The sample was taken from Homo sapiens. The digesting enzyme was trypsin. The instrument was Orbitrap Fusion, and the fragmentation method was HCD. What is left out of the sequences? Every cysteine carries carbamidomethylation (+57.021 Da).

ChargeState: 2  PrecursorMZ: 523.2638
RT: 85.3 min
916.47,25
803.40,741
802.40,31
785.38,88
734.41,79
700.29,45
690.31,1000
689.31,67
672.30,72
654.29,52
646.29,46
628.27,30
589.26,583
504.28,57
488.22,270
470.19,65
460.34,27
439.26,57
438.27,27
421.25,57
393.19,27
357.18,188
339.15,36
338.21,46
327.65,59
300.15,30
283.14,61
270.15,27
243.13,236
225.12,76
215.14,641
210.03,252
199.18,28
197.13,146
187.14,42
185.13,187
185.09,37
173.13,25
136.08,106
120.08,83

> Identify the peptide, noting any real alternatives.
- ELLTTMGDR(+10) - secure, 99%

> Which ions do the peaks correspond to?
  185.13 y1+
  215.14 a2+
  225.12 b2-H2O+
  243.13 b2+
  300.15 y2+
  338.21 b3-H2O+
  357.18 y3+
  393.19 y7-H2O++
  439.26 b4-H2O+
  488.22 y4+
  589.26 y5+
  672.30 y6-H2O+
  690.31 y6+
  785.38 y7-H2O+
  803.40 y7+
  916.47 y8+

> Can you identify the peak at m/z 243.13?
m/z 243.13 corresponds to b2+, i.e. the first 2 residues (EL), charge 1+.

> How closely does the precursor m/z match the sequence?
The mass error is -1.8 ppm, as the calculated m/z is 523.2647.